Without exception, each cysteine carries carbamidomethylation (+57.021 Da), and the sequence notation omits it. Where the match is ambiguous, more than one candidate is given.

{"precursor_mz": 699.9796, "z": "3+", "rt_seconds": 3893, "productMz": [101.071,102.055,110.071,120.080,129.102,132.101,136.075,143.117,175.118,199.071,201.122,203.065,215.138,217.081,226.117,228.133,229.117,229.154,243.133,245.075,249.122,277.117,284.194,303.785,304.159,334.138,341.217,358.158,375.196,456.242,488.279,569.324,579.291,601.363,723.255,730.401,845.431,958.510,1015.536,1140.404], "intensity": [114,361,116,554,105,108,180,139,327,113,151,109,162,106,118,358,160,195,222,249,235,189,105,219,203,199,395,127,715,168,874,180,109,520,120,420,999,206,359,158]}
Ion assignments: 175.118 [y(1)], 304.159 [y(2)], 375.196 [y(3)], 488.279 [y(4)], 601.363 [y(5)], 730.401 [y(6)], 845.431 [y(7)], 958.510 [y(8)], 1015.536 [y(9)], 277.117 [b(2)], 334.138 [b(3)], 723.255 [b(6)], 1140.404 [b(11)], 249.122 [a(2)], 199.071 [internal ES-H2O], 201.122 [internal LD-CO], 215.138 [internal EL-CO], 217.081 [internal ES], 229.117 [internal LD], 243.133 [internal EL], 245.075 [internal DE], 358.158 [internal LDE], 102.055 [Imm-E], 120.080 [Imm-F]
Best hit: FEGMEESGSEGLDELIAER - confident
PTMs: none | Elemental formula: C87H136N22O36S | Theoretical neutral mass: 2096.9208 Da | Precursor error: -1.8 ppm | Protein match: Cytosolic non-specific dipeptidase-like isoform X1 (LOC116307316, A0A6P8J1E9) | Precursor neutral mass: 2096.917 Da

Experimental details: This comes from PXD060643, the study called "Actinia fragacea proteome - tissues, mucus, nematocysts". Sample organism: Actinia fragacea. Experimental condition: extract: SDT buffer protein extract, trypsin digest. Protease used: trypsin. Spectra were acquired by HCD fragmentation; the instrument was Q Exactive HF.